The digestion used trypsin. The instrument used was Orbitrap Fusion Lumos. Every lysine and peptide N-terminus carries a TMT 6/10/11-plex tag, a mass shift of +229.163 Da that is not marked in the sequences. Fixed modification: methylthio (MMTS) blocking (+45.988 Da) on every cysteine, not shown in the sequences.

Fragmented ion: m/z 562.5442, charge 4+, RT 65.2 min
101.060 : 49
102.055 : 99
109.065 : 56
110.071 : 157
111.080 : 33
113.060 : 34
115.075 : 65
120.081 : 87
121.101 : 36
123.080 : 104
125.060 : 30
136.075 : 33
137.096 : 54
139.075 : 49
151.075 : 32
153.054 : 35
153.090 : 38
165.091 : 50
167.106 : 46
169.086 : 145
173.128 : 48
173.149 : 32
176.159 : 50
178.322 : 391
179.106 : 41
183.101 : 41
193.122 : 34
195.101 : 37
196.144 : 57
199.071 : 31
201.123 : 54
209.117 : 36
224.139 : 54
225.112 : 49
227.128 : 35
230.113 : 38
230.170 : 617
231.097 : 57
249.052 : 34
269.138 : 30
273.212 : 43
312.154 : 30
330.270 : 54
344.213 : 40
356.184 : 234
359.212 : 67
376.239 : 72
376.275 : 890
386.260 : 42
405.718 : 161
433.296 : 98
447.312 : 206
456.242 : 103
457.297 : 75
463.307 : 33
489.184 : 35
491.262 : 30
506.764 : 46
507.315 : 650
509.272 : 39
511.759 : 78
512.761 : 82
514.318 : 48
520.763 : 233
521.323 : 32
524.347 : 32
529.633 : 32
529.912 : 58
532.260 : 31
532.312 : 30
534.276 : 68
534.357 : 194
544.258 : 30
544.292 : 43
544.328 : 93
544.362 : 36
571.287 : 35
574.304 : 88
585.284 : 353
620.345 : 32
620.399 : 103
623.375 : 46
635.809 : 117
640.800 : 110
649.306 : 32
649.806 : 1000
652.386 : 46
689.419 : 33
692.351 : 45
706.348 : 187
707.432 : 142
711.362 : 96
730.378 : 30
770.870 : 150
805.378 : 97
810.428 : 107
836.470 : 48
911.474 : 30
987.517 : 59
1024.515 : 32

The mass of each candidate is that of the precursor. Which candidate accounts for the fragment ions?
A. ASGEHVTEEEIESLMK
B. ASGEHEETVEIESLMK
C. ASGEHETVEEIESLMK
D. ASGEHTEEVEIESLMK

A, ASGEHVTEEEIESLMK. Match counts for b and y ions: 17 for A, 12 for B, 13 for C and 12 for D.

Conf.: confident, 99%
Assigned peaks: Imm-E (102.055), Imm-H (110.071), internal VT-CO (173.128), internal VT (201.123), tag ion (230.170), internal TE (231.097), a1 (273.212), b5^2 (356.184), y1 (376.275), b6^2 (405.718), b7^2 (456.242), internal TEEE (489.184), y2 (507.315), b8-H2O^2 (511.759), b8^2 (520.763), b4 (574.304), b9^2 (585.284), y3 (620.399), b10-H2O^2 (640.800), b10^2 (649.806), y4-H2O (689.419), b11^2 (706.348), y4 (707.432), b5 (711.362), b12^2 (770.870), b13-H2O^2 (805.378), b6 (810.428), y5 (836.470), b7 (911.474)